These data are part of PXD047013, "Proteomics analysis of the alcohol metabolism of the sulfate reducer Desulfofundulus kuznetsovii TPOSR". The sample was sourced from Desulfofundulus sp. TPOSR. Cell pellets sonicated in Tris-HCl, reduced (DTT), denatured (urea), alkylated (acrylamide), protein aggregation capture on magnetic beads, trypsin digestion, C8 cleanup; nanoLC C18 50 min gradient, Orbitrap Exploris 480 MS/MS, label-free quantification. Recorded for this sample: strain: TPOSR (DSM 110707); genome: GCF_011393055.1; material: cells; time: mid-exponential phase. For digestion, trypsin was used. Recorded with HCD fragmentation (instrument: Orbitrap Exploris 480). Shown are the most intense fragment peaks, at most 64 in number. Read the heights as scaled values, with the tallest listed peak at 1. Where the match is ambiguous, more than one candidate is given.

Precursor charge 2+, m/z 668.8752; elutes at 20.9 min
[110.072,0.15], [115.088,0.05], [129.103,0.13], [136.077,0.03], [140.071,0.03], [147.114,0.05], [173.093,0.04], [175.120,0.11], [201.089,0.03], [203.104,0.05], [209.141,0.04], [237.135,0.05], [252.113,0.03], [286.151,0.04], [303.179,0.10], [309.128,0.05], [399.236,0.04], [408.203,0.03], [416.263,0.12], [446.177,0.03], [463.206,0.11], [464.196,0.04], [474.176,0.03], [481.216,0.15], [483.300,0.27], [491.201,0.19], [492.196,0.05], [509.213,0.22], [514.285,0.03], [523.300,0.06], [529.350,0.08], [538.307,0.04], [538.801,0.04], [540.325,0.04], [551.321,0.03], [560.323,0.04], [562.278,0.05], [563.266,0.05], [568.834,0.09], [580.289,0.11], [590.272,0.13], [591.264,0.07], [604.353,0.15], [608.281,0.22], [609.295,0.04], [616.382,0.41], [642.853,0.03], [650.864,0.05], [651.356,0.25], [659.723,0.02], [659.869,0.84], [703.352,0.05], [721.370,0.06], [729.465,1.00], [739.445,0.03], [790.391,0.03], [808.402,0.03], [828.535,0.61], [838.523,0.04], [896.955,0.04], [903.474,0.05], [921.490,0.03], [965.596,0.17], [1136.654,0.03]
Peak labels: immonium H at 110.072, a2 at 173.093, y1 at 175.120, b2 at 201.089, HV-CO internal at 209.141, HV internal at 237.135, NH internal at 252.113, y3-NH3 at 286.151, y3 at 303.179, y4-NH3 at 399.236, GNHV internal at 408.203, y4 at 416.263, a5 at 481.216, y9^2 at 483.300, b5-H2O at 491.201, b5 at 509.213, y5 at 529.350, y10^2 at 540.325, y11-NH3^2 at 560.323, y11^2 at 568.834, a6 at 580.289, b6-H2O at 590.272, b6-NH3 at 591.264, y12^2 at 604.353, b6 at 608.281, y6 at 616.382, precursor-H2O^2 at 659.869, b7-H2O at 703.352, b7 at 721.370, y7 at 729.465, b8-H2O at 790.391, b8 at 808.402, y8 at 828.535, b9-H2O at 903.474, b9 at 921.490, y9 at 965.596, y11 at 1136.654
Possible identities:
  EAGNHVISIIGAR	secure, 99%
Monoisotopic mass: 1335.7259 Da
Error: +7.4 ppm
Explained intensity: 80%
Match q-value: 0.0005
Protein: Ferredoxin--NADP+ reductase (SAMN02745219_02205, A0A1M6I5J4)
Location: 122-134